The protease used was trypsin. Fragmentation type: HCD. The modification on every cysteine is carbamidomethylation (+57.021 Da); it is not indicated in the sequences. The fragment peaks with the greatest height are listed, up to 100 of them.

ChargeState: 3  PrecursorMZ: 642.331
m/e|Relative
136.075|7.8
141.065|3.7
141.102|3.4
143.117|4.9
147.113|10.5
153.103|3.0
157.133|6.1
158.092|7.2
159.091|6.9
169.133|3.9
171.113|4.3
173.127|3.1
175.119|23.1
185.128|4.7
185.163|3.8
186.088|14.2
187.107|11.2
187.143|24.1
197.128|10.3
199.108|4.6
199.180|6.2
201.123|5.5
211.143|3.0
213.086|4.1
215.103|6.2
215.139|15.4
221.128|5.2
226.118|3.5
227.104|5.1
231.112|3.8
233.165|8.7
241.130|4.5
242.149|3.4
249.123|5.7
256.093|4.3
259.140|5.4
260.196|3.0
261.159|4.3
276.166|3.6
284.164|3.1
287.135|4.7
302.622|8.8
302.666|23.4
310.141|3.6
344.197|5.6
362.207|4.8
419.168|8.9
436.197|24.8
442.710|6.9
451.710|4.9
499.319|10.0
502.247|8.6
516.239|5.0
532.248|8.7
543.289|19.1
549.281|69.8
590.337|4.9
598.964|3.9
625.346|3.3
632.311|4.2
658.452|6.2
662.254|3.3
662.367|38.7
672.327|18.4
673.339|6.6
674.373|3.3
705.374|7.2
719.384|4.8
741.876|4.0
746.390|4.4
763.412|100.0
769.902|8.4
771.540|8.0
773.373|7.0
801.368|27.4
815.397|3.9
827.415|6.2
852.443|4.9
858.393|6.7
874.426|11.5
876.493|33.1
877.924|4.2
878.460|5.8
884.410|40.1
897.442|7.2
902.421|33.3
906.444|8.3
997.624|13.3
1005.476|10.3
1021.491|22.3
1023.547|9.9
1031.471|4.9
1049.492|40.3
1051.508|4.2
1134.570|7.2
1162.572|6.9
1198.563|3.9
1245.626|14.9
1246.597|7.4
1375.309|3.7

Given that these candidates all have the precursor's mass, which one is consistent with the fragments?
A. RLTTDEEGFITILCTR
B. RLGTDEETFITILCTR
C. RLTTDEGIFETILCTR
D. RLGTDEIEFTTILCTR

Choose B, RLGTDEETFITILCTR.

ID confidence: firm
Ion assignments:
  143.12 int(LG-CO)
  158.09 y1-NH3
  171.11 int(LG)
  175.12 y1
  187.14 int(IT-CO)
  197.13 int(IT-H2O)
  215.14 int(IT)
  221.13 int(TF-CO)
  231.11 int(TF-H2O)
  233.17 int(FI-CO)
  249.12 int(TF)
  259.14 y2-NH3
  261.16 int(FI)
  276.17 y2
  344.20 int(TFI-H2O)
  362.21 int(TFI)
  419.17 y3-NH3
  436.20 y3
  442.71 b8-H2O²⁺
  451.71 b8²⁺
  516.24 b9-H2O²⁺
  532.25 y4-NH3
  543.29 b5
  549.28 y4
  632.31 b11²⁺
  662.37 y5
  672.33 b6
  746.39 y6-NH3
  763.41 y6
  773.37 a7
  801.37 b7
  874.43 a8
  876.49 y7
  884.41 b8-H2O
  902.42 b8
  1021.49 a9
  1031.47 b9-H2O
  1049.49 b9
  1134.57 a10
  1162.57 b10
  1245.63 b11-H2O
  1246.60 b11-NH3